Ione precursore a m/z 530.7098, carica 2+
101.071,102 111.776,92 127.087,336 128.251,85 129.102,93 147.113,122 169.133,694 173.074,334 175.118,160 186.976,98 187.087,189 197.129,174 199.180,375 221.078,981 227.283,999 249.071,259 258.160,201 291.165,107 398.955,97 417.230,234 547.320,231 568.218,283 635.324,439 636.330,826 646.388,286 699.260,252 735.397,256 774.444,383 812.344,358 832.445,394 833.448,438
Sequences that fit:
- C(+45.99)VIMC(+45.99)QGSK (almost certain, 99%)
Molecular formula: C40H73N11O12S5
Precursor mass error: +0.6 ppm
Bond coverage: 5 of 8
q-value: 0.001
Neutral mass: 1059.405 Da
Stretches of unproven order: C1-V2, C5-Q6, G7-S8
Ion assignments: 101.07: immonium Q | 129.10: y1-H2O+ | 147.11: y1+ | 221.08: a2+ | 249.07: b2+ | 291.17: y3+ | 568.22: y5+ | 699.26: y6+ | 812.34: y7+

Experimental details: Sample: Homo sapiens. Sample conditions: strain: HEK293T; material: whole-cell lysate; extract: none (whole-cell digest); pool: Control-PEROXO and HA-PEROXO cells combined, high pH fractionated. The digestion used trypsin. Data acquired on Q Exactive HF-X.